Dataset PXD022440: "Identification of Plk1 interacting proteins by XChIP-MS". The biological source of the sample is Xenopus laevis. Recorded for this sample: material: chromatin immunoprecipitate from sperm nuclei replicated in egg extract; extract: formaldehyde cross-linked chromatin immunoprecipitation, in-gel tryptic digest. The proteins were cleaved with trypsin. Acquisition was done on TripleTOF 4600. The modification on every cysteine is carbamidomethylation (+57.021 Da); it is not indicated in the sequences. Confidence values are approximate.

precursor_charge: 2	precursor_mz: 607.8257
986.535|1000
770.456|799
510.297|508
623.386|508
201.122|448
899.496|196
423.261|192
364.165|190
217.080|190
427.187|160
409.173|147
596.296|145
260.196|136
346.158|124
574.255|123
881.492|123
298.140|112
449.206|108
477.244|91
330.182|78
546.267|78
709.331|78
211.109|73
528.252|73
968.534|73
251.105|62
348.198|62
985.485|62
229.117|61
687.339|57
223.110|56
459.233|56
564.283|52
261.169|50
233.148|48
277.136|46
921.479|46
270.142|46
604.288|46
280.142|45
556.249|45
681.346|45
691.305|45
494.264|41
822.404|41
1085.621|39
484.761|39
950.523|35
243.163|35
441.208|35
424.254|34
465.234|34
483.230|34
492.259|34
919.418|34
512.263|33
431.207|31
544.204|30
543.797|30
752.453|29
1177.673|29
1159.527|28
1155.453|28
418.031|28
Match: EVSEFLSYLK (prob. 99%)
Formula: C57H87N11O18
Bond coverage: 7 of 9
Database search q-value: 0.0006
Species: Xenopus laevis
Neutral mass: 1213.637 Da
Residues whose order the peaks leave open: E1-V2, L9-K10
Annotated peaks: {"260.196": "y2", "423.261": "y3", "510.297": "y4", "623.386": "y5", "770.456": "y6", "899.496": "y7", "986.535": "y8", "229.117": "b2", "752.453": "y6-H2O", "881.492": "y7-H2O", "968.534": "y8-H2O", "484.761": "y8-H2O 2+", "211.109": "b2-H2O", "298.140": "b3-H2O", "427.187": "b4-H2O", "574.255": "b5-H2O", "687.339": "b6-H2O", "201.122": "a2", "223.110": "internal-SY-CO", "251.105": "internal-SY", "330.182": "internal-FLS-H2O", "348.198": "internal-FLS"}